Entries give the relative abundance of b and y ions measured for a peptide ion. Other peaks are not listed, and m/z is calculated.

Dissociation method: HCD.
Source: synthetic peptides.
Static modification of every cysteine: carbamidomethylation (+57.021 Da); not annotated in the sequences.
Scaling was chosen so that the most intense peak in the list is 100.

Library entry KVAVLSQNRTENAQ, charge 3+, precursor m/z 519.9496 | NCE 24
147.076 58 y1
218.114 15 y2
228.171 2 b2
299.208 1 b3
299.700 2 b6^2
332.156 2 y3
398.276 7 b4
498.801 7 b9^2
511.360 8 b5
549.325 5 b10^2
598.392 2 b6
613.846 19 b11^2
670.868 58 b12^2
706.386 100 b13^2
832.391 1 y7

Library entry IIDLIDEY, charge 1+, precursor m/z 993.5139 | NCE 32
227.175 14 b2
342.202 100 b3
426.151 1 y3
455.286 24 b4
568.370 2 b5
683.397 2 b6

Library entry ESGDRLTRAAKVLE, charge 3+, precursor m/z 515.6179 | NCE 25
148.060 90 y1
217.082 3 b2
261.145 62 y2
360.213 5 y3
389.130 10 b4
444.269 3 y8^2
458.236 10 b8^2
500.811 5 y9^2
529.273 5 b10^2
559.345 2 y5
578.862 35 y10^2
593.320 48 b11^2
630.382 5 y6
642.855 98 b12^2
664.886 3 y12^2
699.397 100 b13^2
708.402 8 y13^2

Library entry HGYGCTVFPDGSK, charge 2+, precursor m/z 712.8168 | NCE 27
147.113 11 y1
195.088 91 b2
234.145 7 y2
291.166 56 y3
358.151 23 b3
406.193 6 y4
415.172 7 b4
503.246 100 y5
575.203 7 b5
615.777 1 y11^2
644.287 3 y12^2
650.314 42 y6
676.251 5 b6
749.383 9 y7
775.319 27 b7
850.430 12 y8
922.388 64 b8
1010.461 7 y9
1019.440 2 b9
1067.483 34 y10
1134.467 34 b10
1191.489 6 b11
1230.546 48 y11
1278.521 8 b12
1287.567 58 y12

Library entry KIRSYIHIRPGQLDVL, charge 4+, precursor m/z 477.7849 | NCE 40
132.102 100 y1
231.170 6 y2
242.186 3 b2
324.695 3 b5^2
381.237 4 b6^2
389.908 1 b9^3
398.287 6 b3
441.267 10 b11^3
449.767 38 b7^2
483.953 22 b12^3
485.319 2 b4
506.309 5 b8^2
521.647 2 b13^3
559.990 29 b14^3
584.359 16 b9^2
644.361 2 y6
648.383 13 b5
661.396 23 b11^2
725.425 55 b12^2
761.467 18 b6
781.968 5 b13^2
839.481 93 b14^2
898.526 5 b7
1011.610 2 b8

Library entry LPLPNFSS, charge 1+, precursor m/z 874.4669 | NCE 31
211.144 22 b2
324.228 8 b3
340.150 3 y3
421.281 3 b4
535.324 4 b5
551.246 100 y5
664.330 11 y6
682.392 8 b6
761.383 12 y7
769.424 5 b7

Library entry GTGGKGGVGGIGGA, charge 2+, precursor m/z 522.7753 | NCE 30
147.076 53 y2
159.076 22 b2
204.098 99 y3
273.119 4 b4
317.182 13 y4
336.177 4 b9^2
364.688 14 b10^2
374.203 4 y5
401.214 6 b5
421.230 10 b11^2
431.225 11 y6
443.741 7 y12^2
449.741 11 b12^2
458.236 8 b6
494.265 2 y13^2
515.257 9 b7
530.293 4 y7
614.326 27 b8
644.336 3 y9
671.347 17 b9
728.369 100 b10
772.431 3 y10
829.453 6 y11
841.453 95 b11
886.474 27 y12
898.474 30 b12
955.496 5 b13

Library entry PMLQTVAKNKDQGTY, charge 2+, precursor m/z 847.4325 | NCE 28
182.081 10 y1
229.101 100 b2
283.129 11 y2
342.185 60 b3
468.209 22 y4
470.243 65 b4
571.291 31 b5
583.236 8 y5
613.832 12 b11^2
670.359 26 b6
676.844 16 y12^2
677.861 45 b12^2
706.372 30 b13^2
711.331 22 y6
733.386 69 y13^2
741.396 14 b7
756.896 90 b14^2
798.906 25 y14^2
825.374 46 y7
869.491 8 b8
953.469 46 y8
983.534 10 b9
1024.506 89 y9
1111.629 18 b10
1123.574 39 y10
1224.622 54 y11
1226.656 31 b11
1352.680 18 y12
1354.715 6 b12
1465.765 9 y13